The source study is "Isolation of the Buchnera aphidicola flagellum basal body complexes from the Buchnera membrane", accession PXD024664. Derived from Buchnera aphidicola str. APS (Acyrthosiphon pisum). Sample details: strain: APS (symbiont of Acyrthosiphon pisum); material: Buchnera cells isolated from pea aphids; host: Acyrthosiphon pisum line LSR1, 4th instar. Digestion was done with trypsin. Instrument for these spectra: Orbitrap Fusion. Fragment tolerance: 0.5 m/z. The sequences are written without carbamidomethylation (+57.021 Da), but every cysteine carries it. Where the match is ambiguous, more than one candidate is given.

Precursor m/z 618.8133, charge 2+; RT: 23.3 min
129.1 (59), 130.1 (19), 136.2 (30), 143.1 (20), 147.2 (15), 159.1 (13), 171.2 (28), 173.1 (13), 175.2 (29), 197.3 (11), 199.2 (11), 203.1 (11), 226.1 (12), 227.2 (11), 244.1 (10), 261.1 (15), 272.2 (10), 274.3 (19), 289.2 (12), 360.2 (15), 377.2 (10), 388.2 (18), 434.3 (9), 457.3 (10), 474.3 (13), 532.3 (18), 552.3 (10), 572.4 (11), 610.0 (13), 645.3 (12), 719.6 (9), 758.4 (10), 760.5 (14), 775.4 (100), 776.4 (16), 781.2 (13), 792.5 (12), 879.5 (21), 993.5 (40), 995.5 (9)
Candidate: DKNSFIEEVR
Probability correct: 0.98
From protein: 6-phosphogluconate dehydrogenase, decarboxylating (gnd, P57208)
Location: 313-322
Order not shown by the fragments: D1-K2
Peak annotations:
129.1 59 unknown
130.1 19 unknown
136.2 30 unknown
143.1 20 unknown
147.2 15 unknown
159.1 13 unknown
171.2 28 unknown
173.1 13 unknown
175.2 29 y1
197.3 11 unknown
199.2 11 unknown
203.1 11 unknown
226.1 12 b2-H2O
227.2 11 unknown
244.1 10 b2
261.1 15 unknown
272.2 10 unknown
274.3 19 y2
289.2 12 unknown
360.2 15 unknown
377.2 10 unknown
388.2 18 unknown
434.3 9 unknown
457.3 10 unknown
474.3 13 unknown
532.3 18 y4
552.3 10 unknown
572.4 11 unknown
610.0 13 precursor-H2O^2+
645.3 12 y5
719.6 9 unknown
758.4 10 unknown
760.5 14 unknown
775.4 100 y6-NH3
776.4 16 y6-NH3 M+1
781.2 13 unknown
792.5 12 y6
879.5 21 y7
993.5 40 y8
995.5 9 unknown